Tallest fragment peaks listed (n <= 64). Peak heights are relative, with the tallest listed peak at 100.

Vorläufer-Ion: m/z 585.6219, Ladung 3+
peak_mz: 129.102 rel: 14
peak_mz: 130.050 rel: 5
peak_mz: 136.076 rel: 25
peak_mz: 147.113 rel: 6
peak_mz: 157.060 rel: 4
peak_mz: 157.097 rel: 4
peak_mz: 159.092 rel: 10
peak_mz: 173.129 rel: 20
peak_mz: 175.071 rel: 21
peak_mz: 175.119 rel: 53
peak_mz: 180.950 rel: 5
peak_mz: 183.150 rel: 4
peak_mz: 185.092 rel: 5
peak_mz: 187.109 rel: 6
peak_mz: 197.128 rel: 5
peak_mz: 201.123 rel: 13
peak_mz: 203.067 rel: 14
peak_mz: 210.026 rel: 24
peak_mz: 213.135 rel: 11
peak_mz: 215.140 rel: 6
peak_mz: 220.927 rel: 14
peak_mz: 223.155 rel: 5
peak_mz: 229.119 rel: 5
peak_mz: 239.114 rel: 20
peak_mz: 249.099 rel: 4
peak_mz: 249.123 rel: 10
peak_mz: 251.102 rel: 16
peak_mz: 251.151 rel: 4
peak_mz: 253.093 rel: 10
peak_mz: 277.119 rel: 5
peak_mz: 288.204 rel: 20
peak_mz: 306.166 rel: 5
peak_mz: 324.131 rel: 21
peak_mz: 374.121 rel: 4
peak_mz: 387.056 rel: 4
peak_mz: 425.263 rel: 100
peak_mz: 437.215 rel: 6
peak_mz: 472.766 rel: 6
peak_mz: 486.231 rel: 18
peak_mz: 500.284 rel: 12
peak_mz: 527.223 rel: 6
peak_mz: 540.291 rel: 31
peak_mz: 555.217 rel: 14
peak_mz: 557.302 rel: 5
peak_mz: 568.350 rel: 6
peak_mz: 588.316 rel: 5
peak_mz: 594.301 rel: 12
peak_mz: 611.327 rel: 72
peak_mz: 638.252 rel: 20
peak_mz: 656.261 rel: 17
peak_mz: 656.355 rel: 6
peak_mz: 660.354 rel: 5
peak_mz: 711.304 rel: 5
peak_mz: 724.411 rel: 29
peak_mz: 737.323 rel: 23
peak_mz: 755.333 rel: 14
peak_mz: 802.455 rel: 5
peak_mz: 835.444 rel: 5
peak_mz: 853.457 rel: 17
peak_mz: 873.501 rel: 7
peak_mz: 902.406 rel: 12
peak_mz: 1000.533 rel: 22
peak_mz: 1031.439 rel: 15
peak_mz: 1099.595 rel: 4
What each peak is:
m/z 175.119: y1
m/z 288.204: y2
m/z 425.263: y3
m/z 213.135: y3^2
m/z 540.291: y4
m/z 611.327: y5
m/z 306.166: y5^2
m/z 724.411: y6
m/z 853.457: y7
m/z 1099.595: y9
m/z 203.067: b2
m/z 555.217: b5
m/z 656.261: b6
m/z 755.333: b7
m/z 902.406: b8
m/z 1031.439: b9
m/z 594.301: y5-NH3
m/z 835.444: y7-H2O
m/z 660.354: y11-H2O^2
m/z 638.252: b6-H2O
m/z 737.323: b7-H2O
m/z 175.071: a2
m/z 527.223: a5
m/z 173.129: int. TV-CO
m/z 201.123: int. TV
m/z 223.155: int. HL-CO
m/z 239.114: int. HT
m/z 249.123: int. FE-CO
m/z 251.151: int. HL
m/z 253.093: int. DH
m/z 277.119: int. FE
m/z 324.131: int. ADH
m/z 437.215: int. IADH
What it could be:
* DSSQHTVFEIADHLR: 0.99
Bonds covered: 11 of 14 | Order not fixed by the main ion series: D1-S2, S3-H5

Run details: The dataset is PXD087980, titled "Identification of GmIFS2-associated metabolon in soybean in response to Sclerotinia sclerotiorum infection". Sample origin: Glycine max. Experimental condition: strain: Williams 82; material: stem; genotype: GmIFS2-YFP transgenic; treatment: Sclerotinia sclerotiorum infection; extract: anti-GFP co-immunoprecipitation. The peptides come from proteins digested with trypsin. Spectra from Q Exactive.